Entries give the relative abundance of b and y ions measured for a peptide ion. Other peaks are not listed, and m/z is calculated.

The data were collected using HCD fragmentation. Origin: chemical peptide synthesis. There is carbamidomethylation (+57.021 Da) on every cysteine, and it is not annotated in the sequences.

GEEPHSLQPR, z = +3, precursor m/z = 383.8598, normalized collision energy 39
175.119;35 "y1"|187.071;18 "b2"|272.172;47 "y2"|369.206;30 "y6(2+)"|400.230;14 "y3"|417.733;6 "y7(2+)"|513.314;28 "y4"|600.346;100 "y5"
737.405;30 "y6"

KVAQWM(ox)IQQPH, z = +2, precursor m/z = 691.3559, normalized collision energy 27
156.077;29 "y1"|228.171;9 "b2"|253.130;100 "y2"|299.208;9 "b3"|381.188;12 "y3"|427.266;3 "b4"|478.226;4 "y7(2+)"|501.266;2 "b8(2+)"
509.247;9 "y4"|565.295;5 "b9(2+)"|613.346;6 "b5"|613.821;2 "b10(2+)"|622.331;12 "y5"|627.308;2 "y10(2+)"|760.381;5 "b6"|769.366;12 "y6"
873.465;10 "b7"|955.445;19 "y7"|1001.524;14 "b8"|1083.504;5 "y8"|1129.582;38 "b9"|1154.541;17 "y9"|1253.609;3 "y10"

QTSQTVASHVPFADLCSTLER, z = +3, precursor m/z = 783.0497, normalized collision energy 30
175.119;15 "y1"|230.114;15 "b2"|317.146;5 "b3"|383.182;8 "y6(2+)"|445.204;8 "b4"|518.293;11 "y4"|605.325;20 "y5"|654.816;31 "y11(2+)"
704.350;4 "y12(2+)"|765.356;40 "y6"|772.880;7 "y13(2+)"|851.914;8 "y15(2+)"|878.440;29 "y7"|901.449;12 "y16(2+)"|940.448;11 "b9"|951.973;11 "y17(2+)"
993.467;27 "y8"|1039.517;16 "b10"|1059.518;10 "y19(2+)"|1064.504;21 "y9"|1211.573;11 "y10"|1308.625;100 "y11"|1407.694;10 "y12"

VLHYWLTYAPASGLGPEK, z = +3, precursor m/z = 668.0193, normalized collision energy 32
147.113;7 "y1"|187.108;4 "y3(2+)"|350.219;11 "b3"|373.208;7 "y3"|428.232;46 "y9(2+)"|430.230;18 "y4"|513.282;11 "b4"|543.314;2 "y5"
600.335;8 "y6"|687.367;31 "y7"|699.361;11 "b5"|758.404;25 "y8"|812.445;14 "b6"|855.457;100 "y9"|913.493;13 "b7"|926.494;12 "y10"
1076.556;4 "b8"|1089.557;4 "y11"|1147.594;8 "b9"

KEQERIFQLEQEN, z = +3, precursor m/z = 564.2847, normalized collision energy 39
133.061;98 "y1"|258.145;5 "b2"|336.177;8 "b5(2+)"|386.203;3 "b3"|392.719;6 "b6(2+)"|466.253;30 "b7(2+)"|530.283;100 "b8(2+)"|586.825;40 "b9(2+)"
651.346;32 "b10(2+)"|671.347;17 "b5"|715.375;6 "b11(2+)"|784.431;11 "b6"|931.500;27 "b7"|1059.558;30 "b8"|1172.642;10 "b9"|1301.685;9 "b10"

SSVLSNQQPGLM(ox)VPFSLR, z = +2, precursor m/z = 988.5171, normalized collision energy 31
175.071;1 "b2"|175.119;9 "y1"|274.140;22 "b3"|288.203;4 "y2"|375.235;6 "y3"|387.224;10 "b4"|474.256;5 "b5"|522.303;2 "y4"
566.813;8 "y10(2+)"|588.299;5 "b6"|619.356;67 "y5"|716.357;13 "b7"|718.425;15 "y6"|844.416;8 "b8"|865.460;9 "y7"|901.485;1 "y16(2+)"
978.544;3 "y8"|1035.566;6 "y9"|1111.574;1 "b11"|1132.618;100 "y10"|1260.677;12 "y11"|1388.735;4 "y12"|1502.778;1 "y13"|1589.810;2 "y14"

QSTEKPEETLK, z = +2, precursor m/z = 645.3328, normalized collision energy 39
147.113;70 "y1"|216.098;17 "b2"|260.197;18 "y2"|317.146;2 "b3"|361.245;22 "y3"|422.742;3 "y7(2+)"|490.287;16 "y4"|581.304;3 "y10(2+)"
619.330;8 "y5"|716.383;100 "y6"|844.477;25 "y7"|973.520;5 "y8"|1074.568;9 "y9"|1161.600;3 "y10"

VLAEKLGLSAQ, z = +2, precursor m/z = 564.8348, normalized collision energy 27
147.076;37 "y1"|213.160;57 "b2"|218.114;13 "y2"|284.197;8 "b3"|305.146;7 "y3"|413.239;4 "b4"|418.230;2 "y4"|423.240;1 "y8(2+)"
456.282;1 "b9(2+)"|458.759;4 "y9(2+)"|475.251;3 "y5"|491.800;1 "b10(2+)"|515.301;7 "y10(2+)"|541.334;2 "b5"|588.335;5 "y6"|654.419;4 "b6"
711.440;3 "b7"|716.430;10 "y7"|824.524;8 "b8"|845.473;15 "y8"|911.556;6 "b9"|916.510;100 "y9"|982.593;12 "b10"|1029.594;9 "y10"

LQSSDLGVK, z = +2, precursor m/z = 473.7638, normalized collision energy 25
147.113;3 "y1"|242.150;37 "b2"|246.181;1 "y2"|303.203;3 "y3"|329.182;3 "b3"|416.287;5 "y4"|417.222;10 "y8(2+)"|531.241;1 "b5"
531.314;1 "y5"|618.346;7 "y6"|705.378;100 "y7"|800.415;1 "b8"|833.436;10 "y8"

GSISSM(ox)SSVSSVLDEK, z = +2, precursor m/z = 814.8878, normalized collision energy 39
145.061;13 "b2"|147.113;43 "y1"|258.145;91 "b3"|276.155;94 "y2"|345.177;18 "b4"|391.182;83 "y3"|504.266;100 "y4"|603.335;34 "y5"
690.367;41 "y6"|777.399;89 "y7"|876.467;27 "y8"|963.499;27 "y9"|1050.531;45 "y10"|1197.567;6 "y11"

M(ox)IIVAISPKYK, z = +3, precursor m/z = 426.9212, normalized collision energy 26
147.113;6 "y1"|261.127;30 "b2"|268.166;36 "y4(2+)"|310.176;16 "y2"|311.682;35 "y5(2+)"|368.224;15 "y6(2+)"|374.211;22 "b3"|403.742;41 "y7(2+)"
438.271;11 "y3"|453.276;60 "y8(2+)"|473.279;15 "b4"|509.818;47 "y9(2+)"|535.324;99 "y4"|544.316;31 "b5"|566.360;5 "y10(2+)"|622.356;100 "y5"
657.400;7 "b6"|735.440;37 "y6"|806.477;98 "y7"|905.545;19 "y8"|1018.630;1 "y9"

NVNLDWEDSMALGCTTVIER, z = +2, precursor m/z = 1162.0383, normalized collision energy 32
175.119;36 "y1"|214.119;44 "b2"|304.162;19 "y2"|328.162;37 "b3"|417.246;30 "y3"|935.461;100 "y8"|998.461;18 "y17(2+)"|1048.546;55 "y9"
1119.583;72 "y10"|1250.623;33 "y11"|1337.655;63 "y12"|1452.682;60 "y13"|1581.725;41 "y14"|1767.804;21 "y15"